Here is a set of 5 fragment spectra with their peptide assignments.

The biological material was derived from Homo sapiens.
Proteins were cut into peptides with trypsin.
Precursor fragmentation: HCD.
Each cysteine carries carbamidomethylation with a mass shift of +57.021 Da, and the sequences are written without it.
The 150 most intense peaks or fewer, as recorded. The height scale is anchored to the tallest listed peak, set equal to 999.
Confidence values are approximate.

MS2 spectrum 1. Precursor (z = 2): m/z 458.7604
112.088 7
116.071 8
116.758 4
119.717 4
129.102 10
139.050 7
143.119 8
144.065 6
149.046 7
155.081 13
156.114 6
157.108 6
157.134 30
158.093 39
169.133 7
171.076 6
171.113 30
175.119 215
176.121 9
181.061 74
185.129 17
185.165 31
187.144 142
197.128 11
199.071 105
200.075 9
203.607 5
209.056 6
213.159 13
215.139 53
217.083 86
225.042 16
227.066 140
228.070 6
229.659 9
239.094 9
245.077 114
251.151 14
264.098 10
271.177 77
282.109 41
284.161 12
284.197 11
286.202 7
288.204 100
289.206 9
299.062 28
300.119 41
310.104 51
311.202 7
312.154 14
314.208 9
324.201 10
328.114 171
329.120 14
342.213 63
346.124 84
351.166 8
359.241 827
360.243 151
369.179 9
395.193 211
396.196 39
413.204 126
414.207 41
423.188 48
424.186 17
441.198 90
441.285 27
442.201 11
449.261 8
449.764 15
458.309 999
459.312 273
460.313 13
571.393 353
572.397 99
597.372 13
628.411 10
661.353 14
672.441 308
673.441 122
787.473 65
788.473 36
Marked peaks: y1 = 175.119, y2 = 288.204, y3 = 359.241, y4²⁺ = 229.659, y5 = 571.393, y5²⁺ = 286.202, y6 = 672.441, y7 = 787.473, b2 = 245.077, b3 = 346.124, y1-H2O = 157.108, y1-NH3 = 158.093, y2-NH3 = 271.177, y3-NH3 = 342.213, y4-NH3 = 441.285, b2-H2O = 227.066, b3-H2O = 328.114, b4-H2O = 441.198, a2 = 217.083, internal VA-CO = 143.119, internal AL-CO = 157.134, internal VA = 171.113, internal AL = 185.129, internal LV-CO = 185.165, internal TL-CO = 187.144, internal TL-H2O = 197.128, internal LV = 213.159, internal TL = 215.139, internal LVA = 284.197, internal TLV = 314.208, imm(R-NH3) = 112.088, y1 iso1 = 176.121, b2-H2O iso1 = 228.070, y2 iso1 = 289.206, b3-H2O iso1 = 329.120, y3 iso1 = 360.243, b4-H2O iso1 = 442.201, y5 iso1 = 572.397, y6 iso1 = 673.441, y7 iso1 = 788.473
Match: Q[+0.9840]DTLVALR
Certainty: very strong, 99%
Protein match: RUN and FYVE domain-containing protein 1 (RUFY1, Q96T51) | Observed mass: 915.506 Da

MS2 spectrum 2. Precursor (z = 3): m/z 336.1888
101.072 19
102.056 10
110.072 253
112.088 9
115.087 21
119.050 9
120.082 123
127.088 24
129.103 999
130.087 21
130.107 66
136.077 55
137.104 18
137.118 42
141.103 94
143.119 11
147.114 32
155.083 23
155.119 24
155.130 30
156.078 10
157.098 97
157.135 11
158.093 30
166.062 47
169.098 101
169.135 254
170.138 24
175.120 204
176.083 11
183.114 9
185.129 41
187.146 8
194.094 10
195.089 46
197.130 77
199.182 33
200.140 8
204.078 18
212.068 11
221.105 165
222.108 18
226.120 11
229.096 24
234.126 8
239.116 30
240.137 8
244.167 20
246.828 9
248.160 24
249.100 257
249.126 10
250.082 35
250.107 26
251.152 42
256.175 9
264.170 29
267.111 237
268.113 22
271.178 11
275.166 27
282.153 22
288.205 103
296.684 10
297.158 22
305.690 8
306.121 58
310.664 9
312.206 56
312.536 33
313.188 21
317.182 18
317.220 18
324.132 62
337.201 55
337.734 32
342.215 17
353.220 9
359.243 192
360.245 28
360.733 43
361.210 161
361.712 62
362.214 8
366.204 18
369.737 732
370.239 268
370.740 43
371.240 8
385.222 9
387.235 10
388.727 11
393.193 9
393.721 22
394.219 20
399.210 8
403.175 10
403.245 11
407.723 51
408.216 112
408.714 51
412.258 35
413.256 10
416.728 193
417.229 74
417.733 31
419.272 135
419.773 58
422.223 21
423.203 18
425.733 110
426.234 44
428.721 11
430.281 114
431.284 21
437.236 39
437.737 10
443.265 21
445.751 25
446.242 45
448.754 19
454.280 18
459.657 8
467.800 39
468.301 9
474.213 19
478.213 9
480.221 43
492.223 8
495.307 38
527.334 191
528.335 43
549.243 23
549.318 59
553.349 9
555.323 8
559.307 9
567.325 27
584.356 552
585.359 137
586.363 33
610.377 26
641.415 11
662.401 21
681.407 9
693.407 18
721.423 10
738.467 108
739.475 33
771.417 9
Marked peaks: y1 = 175.120, y2 = 288.205, y3 = 359.243, y4 = 430.281, y5 = 527.334, y5²⁺ = 264.170, y6 = 584.356, y7 = 721.423, y7²⁺ = 361.210, y8²⁺ = 425.733, y9³⁺ = 317.182, b2 = 157.098, b4 = 423.203, b5 = 480.221, y1-NH3 = 158.093, y2-NH3 = 271.178, y3-NH3 = 342.215, y4-NH3 = 413.256, y6-NH3 = 567.325, y8-H2O²⁺ = 416.728, a2 = 129.103, internal GP-CO = 127.088, internal PA-CO = 141.103, internal GP = 155.083, internal AI-CO = 157.135, internal PA = 169.098, internal AI = 185.129, internal HG = 195.089, internal GPA = 226.120, internal EH-CO = 239.116, internal PAA = 240.137, internal EH-H2O = 249.100, internal EH = 267.111, internal GPAA = 297.158, internal EHG-H2O = 306.121, internal EHG = 324.132, internal PAAI = 353.220, imm(E) = 102.056, imm(H) = 110.072, imm(R-NH3) = 112.088, a2 iso1 = 130.107, internal EH iso1 = 268.113, y3 iso1 = 360.245, y7²⁺ iso1 = 361.712, y7²⁺ iso2 = 362.214, y8-H2O²⁺ iso1 = 417.229, y8-H2O²⁺ iso2 = 417.733, y8²⁺ iso1 = 426.234, y4 iso1 = 431.284, y5 iso1 = 528.335, y6 iso1 = 585.359, y6 iso2 = 586.363
Match: GVEHGPAAIR
Certainty: very strong, 99%
Protein match: Arginase-2, mitochondrial (ARG2, P78540) | Observed mass: 1005.545 Da

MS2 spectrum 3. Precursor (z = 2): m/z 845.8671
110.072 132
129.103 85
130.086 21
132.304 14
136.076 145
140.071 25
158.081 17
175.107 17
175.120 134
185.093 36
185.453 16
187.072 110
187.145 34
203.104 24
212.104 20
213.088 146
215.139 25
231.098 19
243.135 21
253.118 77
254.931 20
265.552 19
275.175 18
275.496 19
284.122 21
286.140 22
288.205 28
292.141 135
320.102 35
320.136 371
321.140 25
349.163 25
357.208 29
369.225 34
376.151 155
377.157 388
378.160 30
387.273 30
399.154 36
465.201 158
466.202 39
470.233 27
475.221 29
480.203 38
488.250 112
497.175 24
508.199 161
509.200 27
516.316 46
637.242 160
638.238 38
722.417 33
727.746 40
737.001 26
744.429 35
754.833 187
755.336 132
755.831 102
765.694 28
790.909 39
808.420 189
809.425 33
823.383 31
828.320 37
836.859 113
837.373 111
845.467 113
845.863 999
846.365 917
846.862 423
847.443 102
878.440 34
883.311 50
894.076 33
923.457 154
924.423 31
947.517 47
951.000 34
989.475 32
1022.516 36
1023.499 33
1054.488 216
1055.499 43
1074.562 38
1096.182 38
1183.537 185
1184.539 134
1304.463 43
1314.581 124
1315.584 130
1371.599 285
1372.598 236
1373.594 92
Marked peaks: y1 = 175.120, y2 = 288.205, y3 = 387.273, y4 = 516.316, y6 = 808.420, y7 = 923.457, y8 = 1054.488, y9 = 1183.537, y10 = 1314.581, y11 = 1371.599, y12²⁺ = 754.833, b3 = 320.136, b4 = 377.157, b5 = 508.199, b6 = 637.242, b8 = 883.311, b11 = 1304.463, a3 = 292.141, a4 = 349.163, a5 = 480.203, precursor-H2O²⁺ = 836.859, precursor²⁺ = 845.863, imm(H) = 110.072, imm(Y) = 136.076, b3 iso1 = 321.140, b4 iso1 = 378.160, b5 iso1 = 509.200, y12²⁺ iso1 = 755.336, y6 iso1 = 809.425, precursor²⁺ iso1 = 846.365, precursor²⁺ iso2 = 846.862, y8 iso1 = 1055.499, y9 iso1 = 1184.539, y10 iso1 = 1315.584, y11 iso1 = 1372.598, y11 iso2 = 1373.594
Match: [-17.0265]-QAHGMEMDYEEVIR
Certainty: very strong, 99%
Protein match: Syntaxin-binding protein 4 (STXBP4, Q6ZWJ1) | Observed mass: 1689.720 Da

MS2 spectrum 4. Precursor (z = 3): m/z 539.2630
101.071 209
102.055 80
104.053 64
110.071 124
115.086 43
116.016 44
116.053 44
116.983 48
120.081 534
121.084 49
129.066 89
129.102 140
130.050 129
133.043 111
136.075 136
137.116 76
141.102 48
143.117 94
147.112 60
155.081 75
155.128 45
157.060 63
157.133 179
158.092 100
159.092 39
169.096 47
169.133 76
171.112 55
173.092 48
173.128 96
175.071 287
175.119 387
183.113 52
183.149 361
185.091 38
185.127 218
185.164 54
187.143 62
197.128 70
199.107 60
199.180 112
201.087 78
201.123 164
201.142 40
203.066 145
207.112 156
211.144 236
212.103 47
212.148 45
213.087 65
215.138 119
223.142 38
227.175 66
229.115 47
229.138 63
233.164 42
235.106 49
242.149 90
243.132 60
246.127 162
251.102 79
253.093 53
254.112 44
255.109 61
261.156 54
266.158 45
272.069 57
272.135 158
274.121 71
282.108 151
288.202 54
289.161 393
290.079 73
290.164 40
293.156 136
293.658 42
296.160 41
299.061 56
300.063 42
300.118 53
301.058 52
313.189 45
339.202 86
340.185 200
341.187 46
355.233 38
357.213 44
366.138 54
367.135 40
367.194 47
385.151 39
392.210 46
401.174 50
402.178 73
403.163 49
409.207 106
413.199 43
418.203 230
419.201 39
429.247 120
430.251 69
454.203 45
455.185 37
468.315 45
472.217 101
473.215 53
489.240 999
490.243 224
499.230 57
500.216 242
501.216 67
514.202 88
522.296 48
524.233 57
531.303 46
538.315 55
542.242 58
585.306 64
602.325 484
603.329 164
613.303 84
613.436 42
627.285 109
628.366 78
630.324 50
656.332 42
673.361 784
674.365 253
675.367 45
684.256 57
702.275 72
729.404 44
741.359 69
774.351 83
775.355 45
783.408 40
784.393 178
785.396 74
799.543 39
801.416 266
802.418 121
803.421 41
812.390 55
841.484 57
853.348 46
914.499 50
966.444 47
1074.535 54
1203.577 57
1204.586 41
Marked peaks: y1 = 175.119, y2 = 289.161, y3 = 418.203, y4 = 489.240, y5 = 602.325, y6 = 673.361, y7 = 801.416, y8 = 914.499, y9 = 1074.535, y10 = 1203.577, b2 = 203.066, b3 = 300.118, b4 = 413.199, b5 = 542.242, b6 = 702.275, y1-NH3 = 158.092, y2-NH3 = 272.135, y3-NH3 = 401.174, y4-NH3 = 472.217, y5-NH3²⁺ = 293.156, y6-NH3 = 656.332, y7-H2O = 783.408, y7-NH3 = 784.393, y7-H2O²⁺ = 392.210, b3-H2O = 282.108, b5-H2O = 524.233, a2 = 175.071, internal AI-CO = 157.133, internal AE-CO = 173.092, internal PI-CO = 183.149, internal SP = 185.091, internal AI = 185.127, internal AE = 201.087, internal PI = 211.144, internal IQ[+0.9840]-CO = 215.138, internal IQ = 242.149, internal IQ[+0.9840] = 243.132, internal CI-CO = 246.127, internal CI = 274.121, internal Q[+0.9840]C = 290.079, internal IQA = 313.189, internal PIQ[+0.9840] = 340.185, internal CIQ = 402.178, internal IQ[+0.9840]C = 403.163, internal CIQA = 473.215, internal PIQ[+0.9840]C = 500.216, internal PIQ[+0.9840]CI = 613.303, internal PIQ[+0.9840]CIQ = 741.359, imm(Q) = 101.071, imm(E) = 102.055, imm(C(cam)) = 133.043, internal PI iso1 = 212.148, y2 iso1 = 290.164, y5-NH3²⁺ iso1 = 293.658, internal PIQ[+0.9840] iso1 = 341.187, y4 iso1 = 490.243, internal PIQ[+0.9840]C iso1 = 501.216, y5 iso1 = 603.329, y6 iso1 = 674.365, y6 iso2 = 675.367, y7-NH3 iso1 = 785.396, y7 iso1 = 802.418, y7 iso2 = 803.421, y10 iso1 = 1204.586
Match: DSPIQ[+0.9840]CIQAIAENR
Certainty: very strong, 99%
Protein match: Lactotransferrin (LTF, P02788) | Observed mass: 1614.767 Da

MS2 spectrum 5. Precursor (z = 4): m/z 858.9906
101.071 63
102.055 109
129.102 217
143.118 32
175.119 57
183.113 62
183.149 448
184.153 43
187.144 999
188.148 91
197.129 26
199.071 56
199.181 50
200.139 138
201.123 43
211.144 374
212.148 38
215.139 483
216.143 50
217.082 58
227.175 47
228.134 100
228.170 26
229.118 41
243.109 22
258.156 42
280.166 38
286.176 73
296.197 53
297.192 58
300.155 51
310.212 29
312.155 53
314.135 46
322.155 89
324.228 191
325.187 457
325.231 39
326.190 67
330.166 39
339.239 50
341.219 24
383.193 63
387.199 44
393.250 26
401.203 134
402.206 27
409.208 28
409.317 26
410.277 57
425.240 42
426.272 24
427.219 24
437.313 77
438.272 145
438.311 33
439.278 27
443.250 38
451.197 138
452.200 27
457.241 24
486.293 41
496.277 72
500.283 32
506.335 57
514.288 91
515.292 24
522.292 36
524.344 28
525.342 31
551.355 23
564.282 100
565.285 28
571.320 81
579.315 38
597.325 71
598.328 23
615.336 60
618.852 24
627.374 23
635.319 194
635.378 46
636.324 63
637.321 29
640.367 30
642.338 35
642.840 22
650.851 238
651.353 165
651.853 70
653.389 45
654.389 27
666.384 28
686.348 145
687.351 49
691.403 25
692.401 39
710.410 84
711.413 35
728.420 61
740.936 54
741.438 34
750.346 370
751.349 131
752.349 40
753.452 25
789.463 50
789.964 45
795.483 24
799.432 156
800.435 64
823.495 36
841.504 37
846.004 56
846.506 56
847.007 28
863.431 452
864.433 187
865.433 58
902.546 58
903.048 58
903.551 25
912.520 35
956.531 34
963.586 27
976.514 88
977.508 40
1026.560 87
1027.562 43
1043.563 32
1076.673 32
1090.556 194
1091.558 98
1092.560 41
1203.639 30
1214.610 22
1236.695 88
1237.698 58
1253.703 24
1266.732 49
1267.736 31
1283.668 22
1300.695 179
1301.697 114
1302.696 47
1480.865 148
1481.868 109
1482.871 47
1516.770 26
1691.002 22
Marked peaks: y1 = 175.119, y2 = 322.155, y3 = 451.197, y4 = 564.282, y5 = 635.319, y6 = 750.346, y7 = 863.431, y8 = 976.514, y9 = 1090.556, y10 = 1203.639, y11 = 1300.695, y11²⁺ = 650.851, y13 = 1516.770, b2 = 215.139, b3 = 286.176, b4 = 401.203, b5 = 514.288, b6 = 615.336, b7 = 728.420, b8 = 841.504, b9 = 956.531, b10 = 1043.563, b12 = 1253.703, b13²⁺ = 691.403, b14 = 1480.865, b14²⁺ = 740.936, b15²⁺ = 789.463, b16 = 1691.002, b16²⁺ = 846.004, b17²⁺ = 902.546, y2-CH4SO = 258.156, y3-CH4SO = 387.199, y4-CH4SO = 500.283, y5-CH4SO = 571.320, y6-CH4SO = 686.348, y7-CH4SO = 799.432, y8-CH4SO = 912.520, y9-CH4SO = 1026.560, y11-CH4SO = 1236.695, y11-NH3 = 1283.668, y11-CH4SO²⁺ = 618.852, y11-NH3²⁺ = 642.338, b2-H2O = 197.129, b4-H2O = 383.193, b5-H2O = 496.277, b6-H2O = 597.325, b7-H2O = 710.410, b8-H2O = 823.495, a2 = 187.144, a5 = 486.293, internal LS-H2O = 183.113, internal PI-CO = 183.149, internal SE-H2O = 199.071, internal LL-CO = 199.181, internal IN-CO = 200.139, internal LS = 201.123, internal PI = 211.144, internal SE = 217.082, internal LL = 227.175, internal IN = 228.134, internal KV = 228.170, internal DL = 229.118, internal LAD = 300.155, internal VPL = 310.212, internal DLT-H2O = 312.155, internal SEP = 314.135, internal PLL = 324.228, internal PIN = 325.187, internal DLT = 330.166, internal PIK = 339.239, internal INI = 341.219, internal SPIK = 426.272, internal LSEP = 427.219, internal PLLL = 437.313, internal PINI = 438.272, internal PIKV = 438.311, internal DLTL = 443.250, internal PLLLS = 524.344, internal PINII = 551.355, internal PLLLSE = 653.389, internal PINIID = 666.384, imm(E) = 102.055, internal PI-CO iso1 = 184.153, a2 iso1 = 188.148, internal PI iso1 = 212.148, b2 iso1 = 216.143, internal PLL iso1 = 325.231, internal PIN iso1 = 326.190, b4 iso1 = 402.206, internal PINI iso1 = 439.278, y3 iso1 = 452.200, b5 iso1 = 515.292, y4 iso1 = 565.285, b6-H2O iso1 = 598.328, y5 iso1 = 636.324, y5 iso2 = 637.321, y11-NH3²⁺ iso1 = 642.840, y11²⁺ iso1 = 651.353, y11²⁺ iso2 = 651.853, internal PLLLSE iso1 = 654.389, y6-CH4SO iso1 = 687.351, b7-H2O iso1 = 711.413, b14²⁺ iso1 = 741.438, y6 iso1 = 751.349, y6 iso2 = 752.349, b15²⁺ iso1 = 789.964, y7-CH4SO iso1 = 800.435, b16²⁺ iso1 = 846.506, b16²⁺ iso2 = 847.007, y7 iso1 = 864.433, y7 iso2 = 865.433, b17²⁺ iso1 = 903.048, b17²⁺ iso2 = 903.551, y9-CH4SO iso1 = 1027.562, y9 iso1 = 1091.558, y9 iso2 = 1092.560, y11-CH4SO iso1 = 1237.698, y11 iso1 = 1301.697, y11 iso2 = 1302.696, b14 iso1 = 1481.868, b14 iso2 = 1482.871
Match: TLADLTLLDSPIKVPLLLSEPINIIDALEM[+15.9949]R
Certainty: very strong, 99%
Protein match: Apolipoprotein B-100 (APOB, P04114) | Observed mass: 3431.933 Da